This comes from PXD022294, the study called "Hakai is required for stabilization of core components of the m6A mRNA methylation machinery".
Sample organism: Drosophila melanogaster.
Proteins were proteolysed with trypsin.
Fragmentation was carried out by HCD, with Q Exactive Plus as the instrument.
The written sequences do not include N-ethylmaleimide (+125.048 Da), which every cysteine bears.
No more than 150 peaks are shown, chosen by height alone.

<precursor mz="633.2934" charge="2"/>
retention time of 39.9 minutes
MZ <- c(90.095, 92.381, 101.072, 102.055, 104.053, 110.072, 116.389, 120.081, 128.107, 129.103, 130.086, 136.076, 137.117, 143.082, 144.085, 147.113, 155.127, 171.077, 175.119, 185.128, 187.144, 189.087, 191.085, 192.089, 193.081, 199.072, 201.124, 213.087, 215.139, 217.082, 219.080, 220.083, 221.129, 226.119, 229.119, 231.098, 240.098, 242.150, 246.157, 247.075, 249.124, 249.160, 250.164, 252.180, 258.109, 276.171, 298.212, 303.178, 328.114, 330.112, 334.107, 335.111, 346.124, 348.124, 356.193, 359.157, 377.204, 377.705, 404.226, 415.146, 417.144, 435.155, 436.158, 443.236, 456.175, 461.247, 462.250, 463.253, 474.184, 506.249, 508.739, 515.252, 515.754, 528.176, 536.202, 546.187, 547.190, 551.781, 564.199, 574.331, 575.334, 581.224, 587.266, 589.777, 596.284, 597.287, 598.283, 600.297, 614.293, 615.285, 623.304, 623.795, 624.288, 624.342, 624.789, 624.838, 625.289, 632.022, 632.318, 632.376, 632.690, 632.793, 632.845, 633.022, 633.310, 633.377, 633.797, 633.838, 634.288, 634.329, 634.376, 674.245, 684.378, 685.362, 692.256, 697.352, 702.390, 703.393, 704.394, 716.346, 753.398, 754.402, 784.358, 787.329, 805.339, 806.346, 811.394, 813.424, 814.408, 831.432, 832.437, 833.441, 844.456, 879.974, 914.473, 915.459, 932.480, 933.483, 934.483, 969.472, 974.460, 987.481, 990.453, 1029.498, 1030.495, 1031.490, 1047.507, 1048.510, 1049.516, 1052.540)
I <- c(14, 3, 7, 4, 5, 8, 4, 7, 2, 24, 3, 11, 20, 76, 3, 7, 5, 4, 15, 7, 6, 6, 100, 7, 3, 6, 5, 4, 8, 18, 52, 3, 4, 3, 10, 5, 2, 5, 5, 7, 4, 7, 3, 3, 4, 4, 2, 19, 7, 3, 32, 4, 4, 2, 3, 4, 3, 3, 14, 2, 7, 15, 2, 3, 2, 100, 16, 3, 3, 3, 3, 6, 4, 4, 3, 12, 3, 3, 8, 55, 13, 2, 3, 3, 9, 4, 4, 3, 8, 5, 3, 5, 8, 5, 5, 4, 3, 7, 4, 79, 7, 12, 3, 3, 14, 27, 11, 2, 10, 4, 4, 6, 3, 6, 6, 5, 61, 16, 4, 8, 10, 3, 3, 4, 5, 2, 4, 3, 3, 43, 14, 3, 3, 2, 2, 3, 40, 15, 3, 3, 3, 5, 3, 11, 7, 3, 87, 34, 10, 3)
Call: SMDTEQLGTGAR
Posterior probability: 99%
Other possibilities: none in contention
PTMs: none
Molecular formula: C49H84N16O21S
Monoisotopic mass: 1264.5718 Da
Source protein: Uncharacterized protein, isoform B (Dmel\CG7737, A0A0B4LET0)
Residues: 452-463
Species: Drosophila melanogaster
Precursor neutral mass: 1264.572 Da
Order not fixed by the main ion series: none
Peak identities: 461.25 y5, 191.09 a2, 1047.51 y10, 702.39 y7, 574.33 y6, 219.08 b2, 831.43 y8, 932.48 y9, 1048.51 y10 isotope, 334.11 b3, 303.18 y3, 217.08 DT internal, 462.25 y5 isotope, 703.39 y7 isotope, 175.12 y1, 933.48 y9 isotope, 435.16 b4, 832.44 y8 isotope, 404.23 y4, 575.33 y6 isotope, 546.19 b5-H2O, 1029.50 y10-H2O, 1049.52 y10 2nd isotope, 624.29 precursor-H2O++, 564.20 b5, 101.07 immonium Q, 247.08 MD internal, 192.09 a2 isotope, 417.14 b4-H2O, 328.11 DTE-H2O internal, 1030.50 y10-H2O isotope, 685.36 y7-NH3, 515.25 y10-H2O++, 199.07 DT-H2O internal, 189.09 DT-CO internal, 674.25 b6-H2O, 692.26 b6, 104.05 immonium M, 231.10 TE internal, 624.79 precursor-H2O++ isotope, 805.34 b7, 242.15 QL internal, 246.16 y2, 704.39 y7 2nd isotope, 346.12 DTE internal, 102.06 immonium E, 258.11 EQ internal, 787.33 b7-H2O, 359.16 TEQ internal, 213.09 TE-H2O internal, 515.75 y10-H2O++ isotope, 335.11 b3 isotope, 813.42 y8-H2O, 934.48 y9 2nd isotope, 684.38 y7-H2O, 443.24 y5-H2O, 589.78 y11++, 814.41 y8-NH3, 474.18 DTEQ internal, 536.20 a5, 833.44 y8 2nd isotope, 625.29 precursor-H2O++ 2nd isotope, 330.11 MDT-H2O internal, 915.46 y9-NH3, 547.19 b5-H2O isotope, 220.08 b2 isotope, 463.25 y5 2nd isotope, 1031.49 y10-H2O 2nd isotope, 240.10 EQ-H2O internal, 806.35 b7 isotope, 914.47 y9-H2O, 348.12 MDT internal, 436.16 b4 isotope